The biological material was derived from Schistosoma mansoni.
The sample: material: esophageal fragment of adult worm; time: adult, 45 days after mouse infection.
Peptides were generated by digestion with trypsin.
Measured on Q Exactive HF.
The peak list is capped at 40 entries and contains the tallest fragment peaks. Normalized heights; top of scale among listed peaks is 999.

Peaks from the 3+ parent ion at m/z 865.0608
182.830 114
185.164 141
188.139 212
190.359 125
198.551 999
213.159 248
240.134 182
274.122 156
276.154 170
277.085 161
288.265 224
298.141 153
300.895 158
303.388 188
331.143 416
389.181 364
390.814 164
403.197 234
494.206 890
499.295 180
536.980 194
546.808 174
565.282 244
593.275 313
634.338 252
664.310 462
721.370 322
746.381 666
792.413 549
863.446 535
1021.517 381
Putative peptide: (+57.02)-LC(+57.02)YVALDFEQEM(+15.99)GTAASSSALEK (0.40) / something unlisted (0.60)
Fragment matches: 276.154 y2 | 277.085 int EM(+15.99) | 331.143 b2 | 494.206 b3 | 565.282 a4 | 593.275 b4 | 634.338 y6 | 664.310 b5 | 721.370 y7 | 792.413 y8 | 863.446 y9 | 1021.517 y11